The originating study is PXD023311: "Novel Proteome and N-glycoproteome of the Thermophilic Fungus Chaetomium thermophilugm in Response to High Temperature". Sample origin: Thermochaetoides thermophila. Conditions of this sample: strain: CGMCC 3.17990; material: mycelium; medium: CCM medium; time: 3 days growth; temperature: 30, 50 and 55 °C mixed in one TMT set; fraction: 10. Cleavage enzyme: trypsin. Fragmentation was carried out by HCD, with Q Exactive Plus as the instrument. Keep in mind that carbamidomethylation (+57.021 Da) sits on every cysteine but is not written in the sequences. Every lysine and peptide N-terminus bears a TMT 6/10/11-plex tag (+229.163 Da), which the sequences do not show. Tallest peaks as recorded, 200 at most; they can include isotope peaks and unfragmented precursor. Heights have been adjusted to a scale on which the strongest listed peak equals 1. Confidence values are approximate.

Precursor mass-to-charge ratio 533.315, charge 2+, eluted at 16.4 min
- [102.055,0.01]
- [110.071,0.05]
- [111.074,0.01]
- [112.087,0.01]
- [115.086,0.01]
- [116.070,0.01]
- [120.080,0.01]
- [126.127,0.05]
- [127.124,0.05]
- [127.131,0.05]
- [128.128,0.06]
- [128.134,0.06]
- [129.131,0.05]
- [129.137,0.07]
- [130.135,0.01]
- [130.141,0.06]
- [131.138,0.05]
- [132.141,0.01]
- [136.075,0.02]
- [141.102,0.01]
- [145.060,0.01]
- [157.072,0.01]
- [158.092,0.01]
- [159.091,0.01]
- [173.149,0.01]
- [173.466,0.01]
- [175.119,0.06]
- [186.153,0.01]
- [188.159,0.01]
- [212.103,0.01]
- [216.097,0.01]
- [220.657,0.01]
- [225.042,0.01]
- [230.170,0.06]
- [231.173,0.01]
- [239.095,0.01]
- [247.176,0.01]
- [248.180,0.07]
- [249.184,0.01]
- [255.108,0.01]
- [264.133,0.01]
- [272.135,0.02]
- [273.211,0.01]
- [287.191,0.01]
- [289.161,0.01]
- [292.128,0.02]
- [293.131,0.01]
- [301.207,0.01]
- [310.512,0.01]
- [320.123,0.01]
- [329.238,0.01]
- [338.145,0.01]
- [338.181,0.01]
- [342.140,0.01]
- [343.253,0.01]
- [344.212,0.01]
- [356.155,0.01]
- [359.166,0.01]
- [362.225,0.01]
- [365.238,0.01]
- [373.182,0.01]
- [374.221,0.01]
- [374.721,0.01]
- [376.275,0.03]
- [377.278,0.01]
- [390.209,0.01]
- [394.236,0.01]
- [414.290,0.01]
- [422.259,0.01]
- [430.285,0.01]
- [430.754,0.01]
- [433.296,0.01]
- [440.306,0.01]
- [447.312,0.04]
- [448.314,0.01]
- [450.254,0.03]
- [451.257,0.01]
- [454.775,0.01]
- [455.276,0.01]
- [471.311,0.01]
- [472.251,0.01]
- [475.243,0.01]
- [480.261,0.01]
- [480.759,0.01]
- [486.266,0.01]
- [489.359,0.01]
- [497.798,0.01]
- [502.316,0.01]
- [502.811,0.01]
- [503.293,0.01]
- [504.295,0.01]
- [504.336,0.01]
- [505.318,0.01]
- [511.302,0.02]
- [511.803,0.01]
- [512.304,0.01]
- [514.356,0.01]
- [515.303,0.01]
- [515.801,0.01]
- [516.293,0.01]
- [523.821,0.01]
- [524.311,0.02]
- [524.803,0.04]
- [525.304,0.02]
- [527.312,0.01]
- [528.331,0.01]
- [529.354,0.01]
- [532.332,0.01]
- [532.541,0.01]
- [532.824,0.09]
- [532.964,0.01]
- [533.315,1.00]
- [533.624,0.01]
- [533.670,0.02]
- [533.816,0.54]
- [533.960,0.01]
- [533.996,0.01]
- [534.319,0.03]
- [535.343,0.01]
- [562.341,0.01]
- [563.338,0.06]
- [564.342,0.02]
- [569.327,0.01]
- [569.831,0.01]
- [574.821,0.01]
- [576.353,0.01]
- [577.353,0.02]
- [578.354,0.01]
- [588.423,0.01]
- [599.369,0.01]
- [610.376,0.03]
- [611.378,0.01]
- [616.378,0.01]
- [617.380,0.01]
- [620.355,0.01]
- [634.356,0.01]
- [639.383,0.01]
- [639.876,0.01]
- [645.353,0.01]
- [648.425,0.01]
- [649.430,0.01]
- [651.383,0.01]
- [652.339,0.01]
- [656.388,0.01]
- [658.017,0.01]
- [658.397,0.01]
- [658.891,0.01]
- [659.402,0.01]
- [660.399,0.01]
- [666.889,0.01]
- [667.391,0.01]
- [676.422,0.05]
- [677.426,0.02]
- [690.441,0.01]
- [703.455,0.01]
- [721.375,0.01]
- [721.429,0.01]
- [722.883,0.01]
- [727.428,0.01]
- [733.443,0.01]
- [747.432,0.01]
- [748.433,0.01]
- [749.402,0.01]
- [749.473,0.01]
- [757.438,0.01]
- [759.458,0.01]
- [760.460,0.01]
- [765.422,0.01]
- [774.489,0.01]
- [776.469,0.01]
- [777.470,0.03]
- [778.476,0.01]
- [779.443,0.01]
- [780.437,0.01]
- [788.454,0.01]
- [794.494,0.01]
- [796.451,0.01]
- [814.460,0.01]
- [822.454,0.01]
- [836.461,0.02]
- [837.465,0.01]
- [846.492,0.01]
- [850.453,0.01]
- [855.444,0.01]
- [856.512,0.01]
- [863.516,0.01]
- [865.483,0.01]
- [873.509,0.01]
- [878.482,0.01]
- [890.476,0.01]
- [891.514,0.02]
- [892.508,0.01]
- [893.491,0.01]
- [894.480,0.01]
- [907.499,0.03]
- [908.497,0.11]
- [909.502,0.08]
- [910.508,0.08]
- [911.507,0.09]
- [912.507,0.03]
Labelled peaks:
112.087	imm. R-NH3
126.127	reporter ion
127.124	reporter ion
127.131	reporter ion
128.128	reporter ion
128.134	reporter ion
129.131	reporter ion
129.137	reporter ion
130.135	reporter ion
130.141	reporter ion
131.138	reporter ion
132.141	reporter ion 13C
136.075	imm. Y
158.092	y1-NH3
175.119	y1
230.170	tag ion
231.173	tag ion 13C
272.135	y2-NH3
287.191	b1
289.161	y2
373.182	y3-NH3
390.209	y3
422.259	a2
450.254	b2
451.257	b2 13C
486.266	y4-NH3
503.293	y4
504.295	y4 13C
524.311	precursor-H2O++
524.803	precursor-NH3++
525.304	precursor-NH3++ 13C
533.315	precursor++
533.816	precursor++ 13C
534.319	precursor++ 13C2
535.343	a3
563.338	b3
564.342	b3 13C
616.378	y5
617.380	y5 13C
648.425	a4
649.430	a4 13C
676.422	b4
677.426	b4 13C
749.473	a5
759.458	b5-H2O
760.460	b5-H2O 13C
777.470	b5
778.476	b5 13C
779.443	y6
863.516	a6
873.509	b6-H2O
891.514	b6
Best match: GYILTNR (prob. 0.99)
Molecular formula: C45[13C]4H81N12[15N]O13; Theoretical neutral mass: 1064.6181 Da; Bond coverage: 6 of 6; Protein's organism: Chaetomium thermophilum